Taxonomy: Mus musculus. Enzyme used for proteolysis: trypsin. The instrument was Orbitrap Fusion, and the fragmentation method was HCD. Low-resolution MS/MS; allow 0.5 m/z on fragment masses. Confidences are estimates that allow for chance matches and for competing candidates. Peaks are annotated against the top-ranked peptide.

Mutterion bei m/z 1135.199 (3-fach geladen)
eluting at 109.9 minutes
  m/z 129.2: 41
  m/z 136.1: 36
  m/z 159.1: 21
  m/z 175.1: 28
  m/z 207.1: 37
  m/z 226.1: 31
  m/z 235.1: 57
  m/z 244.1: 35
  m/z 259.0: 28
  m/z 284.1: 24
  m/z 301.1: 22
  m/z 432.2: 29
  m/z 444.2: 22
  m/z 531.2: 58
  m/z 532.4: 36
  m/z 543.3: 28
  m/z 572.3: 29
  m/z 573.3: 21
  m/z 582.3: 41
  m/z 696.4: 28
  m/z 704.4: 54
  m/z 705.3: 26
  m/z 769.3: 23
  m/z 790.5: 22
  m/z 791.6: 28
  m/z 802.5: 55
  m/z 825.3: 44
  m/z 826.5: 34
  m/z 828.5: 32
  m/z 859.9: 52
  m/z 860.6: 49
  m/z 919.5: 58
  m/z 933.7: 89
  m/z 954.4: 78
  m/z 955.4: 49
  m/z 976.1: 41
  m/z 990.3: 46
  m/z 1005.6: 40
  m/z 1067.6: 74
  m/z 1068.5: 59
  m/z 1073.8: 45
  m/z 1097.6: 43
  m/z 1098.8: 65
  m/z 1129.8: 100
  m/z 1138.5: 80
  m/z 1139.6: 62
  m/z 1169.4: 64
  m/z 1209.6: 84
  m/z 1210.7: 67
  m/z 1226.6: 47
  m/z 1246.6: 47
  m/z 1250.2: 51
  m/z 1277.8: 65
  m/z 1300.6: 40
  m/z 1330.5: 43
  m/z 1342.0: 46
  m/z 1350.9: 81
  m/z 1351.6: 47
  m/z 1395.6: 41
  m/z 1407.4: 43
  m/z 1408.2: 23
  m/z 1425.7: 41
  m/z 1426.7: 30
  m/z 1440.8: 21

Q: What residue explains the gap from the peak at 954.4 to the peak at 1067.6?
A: The residue matching the gap of 113.2 is leucine or isoleucine (L/I), residue mass 113.1.

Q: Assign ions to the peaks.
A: b15^2+ at 933.7, y10 at 1209.6, y22^2+ at 1350.9, y9 at 1138.5, y7 at 954.4, y8 at 1067.6, y10 13C at 1210.7, b20^2+ at 1169.4, y9 13C at 1139.6, y8 13C at 1068.5, b2 at 235.1, b13^2+ at 802.5, b6 at 704.4, b14^2+ at 859.9, y7 13C at 955.4, b16^2+ at 990.3, y6 at 825.3, y23^2+ at 1407.4, y12 at 1425.7, y4 at 582.3, b11 at 1395.6, a2 at 207.1, imm Y at 136.1, y12 13C at 1426.7, b7 at 791.6, y5 at 696.4, y1 at 175.1, b6 13C at 705.3

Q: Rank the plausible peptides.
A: SFLDKLSDYYYHADFLSEAALEENPYFR (99%)

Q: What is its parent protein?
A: Oxysterol-binding protein-related protein 8 (Osbpl8, B9EJ86), residues 434 to 461.